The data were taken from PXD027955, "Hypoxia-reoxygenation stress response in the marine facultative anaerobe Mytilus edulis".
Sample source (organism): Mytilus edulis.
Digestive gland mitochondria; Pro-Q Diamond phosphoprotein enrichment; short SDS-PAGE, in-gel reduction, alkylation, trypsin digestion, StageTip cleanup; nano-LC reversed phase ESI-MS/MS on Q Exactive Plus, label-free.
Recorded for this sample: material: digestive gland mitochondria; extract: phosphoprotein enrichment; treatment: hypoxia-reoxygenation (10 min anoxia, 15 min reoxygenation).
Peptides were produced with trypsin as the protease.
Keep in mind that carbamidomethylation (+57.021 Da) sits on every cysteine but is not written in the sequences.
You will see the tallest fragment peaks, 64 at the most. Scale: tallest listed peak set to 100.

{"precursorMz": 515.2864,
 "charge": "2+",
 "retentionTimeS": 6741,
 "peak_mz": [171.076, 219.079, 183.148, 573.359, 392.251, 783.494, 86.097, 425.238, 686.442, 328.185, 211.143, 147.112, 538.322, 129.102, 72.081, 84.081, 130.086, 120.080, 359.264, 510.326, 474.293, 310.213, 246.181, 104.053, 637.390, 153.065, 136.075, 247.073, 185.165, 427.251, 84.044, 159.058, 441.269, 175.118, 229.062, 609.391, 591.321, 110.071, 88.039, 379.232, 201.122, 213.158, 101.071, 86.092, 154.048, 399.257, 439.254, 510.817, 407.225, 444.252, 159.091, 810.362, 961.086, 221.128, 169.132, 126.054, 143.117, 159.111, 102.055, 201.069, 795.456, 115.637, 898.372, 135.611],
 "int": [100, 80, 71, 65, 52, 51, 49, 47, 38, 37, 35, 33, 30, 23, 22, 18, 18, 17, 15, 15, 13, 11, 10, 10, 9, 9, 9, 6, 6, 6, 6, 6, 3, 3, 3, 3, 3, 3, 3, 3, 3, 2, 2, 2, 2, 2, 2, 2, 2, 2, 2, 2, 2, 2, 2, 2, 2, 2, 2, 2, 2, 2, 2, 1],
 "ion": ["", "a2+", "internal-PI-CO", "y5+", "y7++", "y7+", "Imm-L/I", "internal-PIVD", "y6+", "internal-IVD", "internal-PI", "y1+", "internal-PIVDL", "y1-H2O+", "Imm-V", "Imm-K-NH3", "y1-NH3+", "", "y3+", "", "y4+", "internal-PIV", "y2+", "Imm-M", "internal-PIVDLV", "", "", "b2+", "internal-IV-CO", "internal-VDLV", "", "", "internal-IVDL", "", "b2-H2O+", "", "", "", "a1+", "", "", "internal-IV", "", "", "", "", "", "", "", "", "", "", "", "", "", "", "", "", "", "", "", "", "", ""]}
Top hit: DMPIVDLVK
ID confidence: high, 99%
Runners-up: none
PTMs: none; Formula: C46H80N10O14S; Monoisotopic mass: 1028.5576 Da; Explained intensity: 78%; Backbone bonds with an ion: 7 of 8; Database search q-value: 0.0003; Observed mass: 1028.558 Da; Order not fixed by the main ion series: D1-M2